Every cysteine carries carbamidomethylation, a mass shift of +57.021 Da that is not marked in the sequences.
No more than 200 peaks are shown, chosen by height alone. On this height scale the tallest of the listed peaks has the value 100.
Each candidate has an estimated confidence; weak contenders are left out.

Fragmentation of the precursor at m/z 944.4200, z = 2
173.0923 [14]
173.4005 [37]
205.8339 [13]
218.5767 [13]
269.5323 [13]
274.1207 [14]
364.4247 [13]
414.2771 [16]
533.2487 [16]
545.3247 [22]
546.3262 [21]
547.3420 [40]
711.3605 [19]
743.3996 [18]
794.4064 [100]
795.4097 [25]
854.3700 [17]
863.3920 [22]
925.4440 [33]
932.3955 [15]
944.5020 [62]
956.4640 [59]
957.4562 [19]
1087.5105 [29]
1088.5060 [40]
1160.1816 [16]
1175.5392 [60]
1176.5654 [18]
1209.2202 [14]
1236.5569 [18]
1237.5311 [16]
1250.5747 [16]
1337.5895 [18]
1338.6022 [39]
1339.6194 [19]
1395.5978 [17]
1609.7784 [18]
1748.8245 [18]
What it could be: not identified
Neutral mass: 1886.825 Da

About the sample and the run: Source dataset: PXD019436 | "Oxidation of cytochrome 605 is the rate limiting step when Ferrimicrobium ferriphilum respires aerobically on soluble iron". The sample was prepared from Ferrimicrobium acidiphilum DSM 19497. Sample conditions: run type: fraction series; strain: DSM 19497; material: cells; fraction: basic reverse phase fraction 01. The sample was digested using trypsin. The instrument was Orbitrap Fusion, and the fragmentation method was HCD.